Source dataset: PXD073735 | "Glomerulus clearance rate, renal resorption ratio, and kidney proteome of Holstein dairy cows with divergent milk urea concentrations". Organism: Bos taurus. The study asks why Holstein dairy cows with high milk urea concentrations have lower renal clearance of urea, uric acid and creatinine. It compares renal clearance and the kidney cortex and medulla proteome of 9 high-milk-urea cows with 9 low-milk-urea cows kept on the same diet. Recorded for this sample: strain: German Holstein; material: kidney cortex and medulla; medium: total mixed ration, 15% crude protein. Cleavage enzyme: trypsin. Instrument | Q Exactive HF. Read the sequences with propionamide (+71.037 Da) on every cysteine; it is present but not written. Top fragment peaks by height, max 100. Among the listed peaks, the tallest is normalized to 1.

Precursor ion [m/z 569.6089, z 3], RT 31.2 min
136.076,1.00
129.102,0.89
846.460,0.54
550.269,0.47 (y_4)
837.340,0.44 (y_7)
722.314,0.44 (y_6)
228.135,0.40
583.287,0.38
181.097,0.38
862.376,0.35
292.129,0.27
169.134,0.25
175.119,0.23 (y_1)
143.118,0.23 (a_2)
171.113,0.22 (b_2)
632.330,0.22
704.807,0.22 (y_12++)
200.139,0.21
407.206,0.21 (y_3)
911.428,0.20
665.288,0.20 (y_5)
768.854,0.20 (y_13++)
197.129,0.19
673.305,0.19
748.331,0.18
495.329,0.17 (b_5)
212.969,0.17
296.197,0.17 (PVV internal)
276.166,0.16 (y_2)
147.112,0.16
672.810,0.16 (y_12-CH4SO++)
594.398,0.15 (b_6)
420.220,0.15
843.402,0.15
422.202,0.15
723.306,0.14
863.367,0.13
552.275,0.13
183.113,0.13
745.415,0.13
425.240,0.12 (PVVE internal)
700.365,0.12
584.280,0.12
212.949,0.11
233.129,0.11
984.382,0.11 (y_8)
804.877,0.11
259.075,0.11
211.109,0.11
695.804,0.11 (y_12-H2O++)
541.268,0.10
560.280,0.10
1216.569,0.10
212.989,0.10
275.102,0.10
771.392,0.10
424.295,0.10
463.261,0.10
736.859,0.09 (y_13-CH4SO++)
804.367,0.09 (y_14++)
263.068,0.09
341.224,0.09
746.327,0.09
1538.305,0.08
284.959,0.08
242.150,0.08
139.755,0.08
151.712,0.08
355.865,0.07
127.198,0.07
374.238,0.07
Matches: {"VAKPVVEM(ox)DGDE(me)MTR": "90%"}
Modified residues: oxidation on M8 and methylation on E12; Molecular formula: C70H119N19O26S2; Precursor mass error: +2.0 ppm; Source protein: Isocitrate dehydrogenase [NADP], mitochondrial (IDH2, Q04467); Location: 46-60; Observed mass: 1705.805 Da; Order not fixed by the main ion series: P4-V5